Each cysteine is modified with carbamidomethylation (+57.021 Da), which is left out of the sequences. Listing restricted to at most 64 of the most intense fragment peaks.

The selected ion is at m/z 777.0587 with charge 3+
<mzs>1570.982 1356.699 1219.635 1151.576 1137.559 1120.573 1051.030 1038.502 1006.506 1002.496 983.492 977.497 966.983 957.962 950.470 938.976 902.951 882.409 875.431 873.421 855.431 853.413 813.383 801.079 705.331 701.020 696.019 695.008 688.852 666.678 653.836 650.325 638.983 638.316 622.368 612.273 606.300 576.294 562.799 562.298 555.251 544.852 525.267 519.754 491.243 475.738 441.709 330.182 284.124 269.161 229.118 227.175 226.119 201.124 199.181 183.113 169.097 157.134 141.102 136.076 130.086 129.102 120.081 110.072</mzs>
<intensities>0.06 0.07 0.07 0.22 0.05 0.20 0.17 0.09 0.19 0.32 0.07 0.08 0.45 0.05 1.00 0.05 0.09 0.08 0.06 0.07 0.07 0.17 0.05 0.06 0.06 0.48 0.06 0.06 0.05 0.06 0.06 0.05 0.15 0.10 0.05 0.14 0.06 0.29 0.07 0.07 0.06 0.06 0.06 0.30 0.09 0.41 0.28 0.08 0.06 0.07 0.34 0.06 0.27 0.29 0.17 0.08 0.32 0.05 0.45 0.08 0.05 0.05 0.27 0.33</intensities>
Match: LDPAGAAETFHVGLPGALGGHDGLG (0.90)
Calculated monoisotopic mass: 2328.1499 Da | Bond coverage: 11 of 24 | From protein: Tyrosine-protein kinase JAK3 (JAK3, P52333) | Taxon: Homo sapiens | Stretches of unproven order: L1-D2, G5-A6, A7-F10, G13-L14, G16-L18, G20-G25
Ions assigned:
950.470,y(11)
701.020,y(23)^3
141.102,int. PA-CO
966.983,y(21)^2
475.738,y(11)^2
229.118,b(2)
110.072,imm. H
169.097,int. PA
1002.496,y(22)^2
201.124,a(2)
120.081,imm. F
226.119,int. PAG
1120.573,y(13)
1051.030,y(23)^2
853.413,y(10)
612.273,y(7)
902.951,y(19)^2
1356.699,y(15)
1219.635,y(14)
284.124,int. DPA
525.267,b(6)
555.251,y(6)

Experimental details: The sample is from Homo sapiens. The sample: strain: Kit225; material: T-cells; silac mix: unstimulated (light), IL-2 5 min (medium), IL-15 5 min (heavy); method: triple SILAC, Q Exactive; extract: phosphotyrosine immunoprecipitation. Ions fragmented via HCD.